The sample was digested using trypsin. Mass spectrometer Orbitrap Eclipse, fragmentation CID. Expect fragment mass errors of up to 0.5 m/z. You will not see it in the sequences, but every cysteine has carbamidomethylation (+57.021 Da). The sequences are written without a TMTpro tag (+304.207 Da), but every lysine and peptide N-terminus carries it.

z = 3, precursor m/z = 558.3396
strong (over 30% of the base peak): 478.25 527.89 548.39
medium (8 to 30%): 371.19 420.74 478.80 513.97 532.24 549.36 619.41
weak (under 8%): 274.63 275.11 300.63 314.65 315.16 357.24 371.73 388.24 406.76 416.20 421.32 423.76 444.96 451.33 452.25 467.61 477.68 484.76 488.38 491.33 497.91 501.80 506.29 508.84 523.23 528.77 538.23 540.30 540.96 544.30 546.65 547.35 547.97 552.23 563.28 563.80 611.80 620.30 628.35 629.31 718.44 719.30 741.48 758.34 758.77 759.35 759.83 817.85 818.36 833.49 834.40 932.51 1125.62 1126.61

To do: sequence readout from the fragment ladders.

Precursor record: m/z 558.3396 | charge 3+ | neutral mass 1671.997 Da.

y series, read from the C-terminus, starting from water plus a proton (19.018):
y1 451.33: +432.31 = K(+304.21)
y2 548.39: +97.06 = P
y3 619.41: +71.02 = A
y4 718.44: +99.03 = V
y5 833.49: +115.05 = D
From the final y ion to the full peptide (MH+): 839.51 = a gap, left open

The b-ion series, read from the N-terminus, with a start of 1.007 (one proton):
b2 628.35: +627.34 = possibly C(+57.02) + Y, or H + W, after taking off the terminal +304.21 (order not shown)
b3 741.48: +113.13 = L/I
b? 1125.62: +384.14 = a gap, left open
Gap between the last b ion and the whole peptide (MH+, less water): 529.37 = possibly K(+304.21) + P (order not shown)

b 741.48 plus y 833.49 differs from the neutral mass plus two protons by 99.04 = V

Together the steps give [gap 627.34]LVDVAPK, with each open stretch written as its mass. L is written for L/I.

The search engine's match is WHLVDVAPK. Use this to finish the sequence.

627.34 = [TMTpro]-WH (calculated 627.345)
The peptide's calculated mass is 1671.996 Da.

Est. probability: 99%
Ions assigned:
mz,ion
314.65,b2^2+
371.19,b3^2+
420.74,b4^2+
451.33,y1
452.25,y1 13C
478.25,b5^2+
523.23,y7^2+
527.89,b6^2+
548.39,y2
549.36,y2 13C
563.28,b7^2+
619.41,y3
620.30,y3 13C
628.35,b2
629.31,b2 13C
718.44,y4
719.30,y4 13C
741.48,b3
833.49,y5
834.40,y5 13C
1125.62,b7
1126.61,b7 13C